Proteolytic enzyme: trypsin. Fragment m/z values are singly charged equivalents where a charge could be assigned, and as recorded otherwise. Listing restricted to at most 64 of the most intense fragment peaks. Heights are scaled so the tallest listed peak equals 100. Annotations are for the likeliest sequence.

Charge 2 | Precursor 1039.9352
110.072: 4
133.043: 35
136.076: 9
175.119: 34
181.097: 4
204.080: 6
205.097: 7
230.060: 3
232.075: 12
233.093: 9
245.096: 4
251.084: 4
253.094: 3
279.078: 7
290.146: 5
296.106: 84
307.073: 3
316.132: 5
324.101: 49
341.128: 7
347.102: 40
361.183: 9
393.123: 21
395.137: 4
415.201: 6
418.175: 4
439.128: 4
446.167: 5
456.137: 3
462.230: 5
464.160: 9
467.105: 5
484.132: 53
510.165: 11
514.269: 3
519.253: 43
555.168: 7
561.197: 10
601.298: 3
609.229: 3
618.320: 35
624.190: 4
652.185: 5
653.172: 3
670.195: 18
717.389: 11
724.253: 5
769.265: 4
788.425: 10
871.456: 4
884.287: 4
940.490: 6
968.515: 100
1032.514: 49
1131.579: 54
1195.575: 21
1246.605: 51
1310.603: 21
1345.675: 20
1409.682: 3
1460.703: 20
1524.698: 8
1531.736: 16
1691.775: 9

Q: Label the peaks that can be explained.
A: 175.119 y_1, 290.146 y_2, 361.183 y_3, 462.230 y_4, 519.253 y_5, 618.320 y_6, 717.389 y_7, 788.425 y_8, 1032.514 y_10, 1195.575 y_11, 1310.603 y_12, 1409.682 y_13, 1524.698 y_14, 324.101 b_2, 484.132 b_3, 555.168 b_4, 670.195 b_5, 769.265 b_6, 884.287 b_7, 601.298 y_6-NH3, 968.515 y_10-CH4SO, 1131.579 y_11-CH4SO, 1246.605 y_12-CH4SO, 1345.675 y_13-CH4SO, 1460.703 y_14-CH4SO, 1531.736 y_15-CH4SO, 1691.775 y_16-CH4SO, 652.185 b_5-H2O, 133.043 a_1, 296.106 a_2, 456.137 a_3, 204.080 internal C[+57.0215]A-CO, 232.075 internal C[+57.0215]A, 245.096 internal PM[+15.9949], 316.132 internal PM[+15.9949]A, 347.102 internal C[+57.0215]AD, 395.137 internal YC[+57.0215]A, 415.201 internal PM[+15.9949]AV, 446.167 internal C[+57.0215]ADV, 510.165 internal YC[+57.0215]AD, 514.269 internal PM[+15.9949]AVV, 136.076 immonium Y

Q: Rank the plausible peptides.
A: C[+57.0215]YC[+57.0215]ADVDYPM[+15.9949]AVVGTADR - 0.99